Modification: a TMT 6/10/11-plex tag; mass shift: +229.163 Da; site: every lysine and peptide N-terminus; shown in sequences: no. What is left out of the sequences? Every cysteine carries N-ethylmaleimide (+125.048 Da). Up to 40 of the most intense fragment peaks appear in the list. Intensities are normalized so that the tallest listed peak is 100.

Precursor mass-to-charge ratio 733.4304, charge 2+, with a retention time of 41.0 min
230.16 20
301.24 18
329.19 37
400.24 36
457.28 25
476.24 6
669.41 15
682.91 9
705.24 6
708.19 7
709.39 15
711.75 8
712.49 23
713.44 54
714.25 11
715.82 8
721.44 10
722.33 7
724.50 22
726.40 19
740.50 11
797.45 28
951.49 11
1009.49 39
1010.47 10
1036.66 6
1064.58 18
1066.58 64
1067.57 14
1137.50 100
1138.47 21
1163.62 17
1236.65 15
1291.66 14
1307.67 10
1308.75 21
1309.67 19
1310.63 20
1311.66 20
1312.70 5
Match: VAGPWGPGLVQR
Probability: 99%
Chemical formula: C65[13C]4H109N18[15N]O16
Calculated monoisotopic mass: 1464.8404 Da
Mass error: +4.0 ppm
Backbone bonds with an ion: 9 of 11
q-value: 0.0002
Protein's organism: Mus musculus
Observed mass: 1464.846 Da
Peak assignments: 1137.50 (y11+) | 1066.58 (y10+) | 1009.49 (y9+) | 329.19 (b1+) | 400.24 (b2+) | 797.45 (b6+) | 457.28 (b3+) | 712.49 (a5+) | 724.50 (prec-H2O++) | 1138.47 (y11+ M+1) | 726.40 (y7+) | 1064.58 (b9+) | 301.24 (a1+) | 1163.62 (b10+) | 669.41 (y6+) | 709.39 (y7-NH3+) | 1067.57 (y10+ M+1) | 1291.66 (b11+) | 951.49 (b8+) | 740.50 (b5+) | 1010.47 (y9+ M+1) | 1036.66 (a9+)

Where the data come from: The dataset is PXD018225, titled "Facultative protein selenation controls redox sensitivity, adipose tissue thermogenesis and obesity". The sample derives from Mus musculus. Protein digestion was performed with trypsin. Recorded with CID fragmentation (instrument: LTQ Orbitrap Velos). Low-resolution MS/MS; allow 0.5 m/z on fragment masses.